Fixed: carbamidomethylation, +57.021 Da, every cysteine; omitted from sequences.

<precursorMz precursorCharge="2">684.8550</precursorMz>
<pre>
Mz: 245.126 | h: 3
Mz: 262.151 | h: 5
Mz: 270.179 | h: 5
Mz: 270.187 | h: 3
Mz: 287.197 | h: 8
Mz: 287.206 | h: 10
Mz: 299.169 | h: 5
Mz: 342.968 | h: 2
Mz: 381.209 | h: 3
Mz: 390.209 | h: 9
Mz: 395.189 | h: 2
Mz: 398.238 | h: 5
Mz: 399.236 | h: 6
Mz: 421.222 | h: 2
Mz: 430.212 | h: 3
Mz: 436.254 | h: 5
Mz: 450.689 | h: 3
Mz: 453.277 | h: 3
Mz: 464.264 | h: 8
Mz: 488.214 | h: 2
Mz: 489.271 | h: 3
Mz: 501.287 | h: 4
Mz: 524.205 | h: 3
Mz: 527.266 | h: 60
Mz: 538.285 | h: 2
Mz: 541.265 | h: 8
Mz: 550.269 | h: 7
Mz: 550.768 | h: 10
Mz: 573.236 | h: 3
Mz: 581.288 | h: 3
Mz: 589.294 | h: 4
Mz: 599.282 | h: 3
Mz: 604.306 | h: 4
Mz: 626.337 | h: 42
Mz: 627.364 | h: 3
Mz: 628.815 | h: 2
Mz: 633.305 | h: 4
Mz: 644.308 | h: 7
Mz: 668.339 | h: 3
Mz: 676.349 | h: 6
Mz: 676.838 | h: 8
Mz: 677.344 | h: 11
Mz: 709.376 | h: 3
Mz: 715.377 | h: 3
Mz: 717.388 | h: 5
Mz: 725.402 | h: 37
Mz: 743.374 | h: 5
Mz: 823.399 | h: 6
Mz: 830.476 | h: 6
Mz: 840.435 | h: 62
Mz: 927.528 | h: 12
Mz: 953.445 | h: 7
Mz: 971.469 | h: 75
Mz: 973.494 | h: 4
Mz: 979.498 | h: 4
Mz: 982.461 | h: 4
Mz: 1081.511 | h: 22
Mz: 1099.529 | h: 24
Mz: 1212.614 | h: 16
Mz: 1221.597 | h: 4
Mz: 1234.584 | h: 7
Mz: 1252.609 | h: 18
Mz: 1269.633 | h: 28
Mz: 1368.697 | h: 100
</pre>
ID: VGLQMDVVHQSR - near certain, 99%
PTMs: none | Formula: C57H97N19O18S | Precursor error: -1.8 ppm | Explained intensity: 79% | Bond coverage: 10 of 11 | Neutral mass: 1367.695 Da | Order not shown by the fragments: S11-R12
Matched peaks: [(1368.697, "prec"), (971.469, "y8"), (840.435, "y7"), (527.266, "y4"), (626.337, "y5"), (725.402, "y6"), (1269.633, "y11"), (1099.529, "y9"), (1081.511, "y9-H2O"), (1252.609, "y11-NH3"), (1212.614, "y10"), (550.768, "y9^2 iso1"), (390.209, "y3"), (541.265, "y9-H2O^2"), (550.269, "y9^2"), (644.308, "b6"), (823.399, "y7-NH3"), (676.349, "prec-NH3^2"), (262.151, "y2"), (299.169, "internal GLQ"), (270.179, "b3"), (743.374, "b7"), (398.238, "b4"), (589.294, "b11-NH3^2"), (979.498, "b9"), (245.126, "y2-NH3"), (430.212, "internal GLQM"), (381.209, "b4-NH3"), (715.377, "a7"), (488.214, "internal LQMD")]

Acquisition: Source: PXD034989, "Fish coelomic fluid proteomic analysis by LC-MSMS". The peptides come from proteins digested with trypsin. Instrument: timsTOF Pro.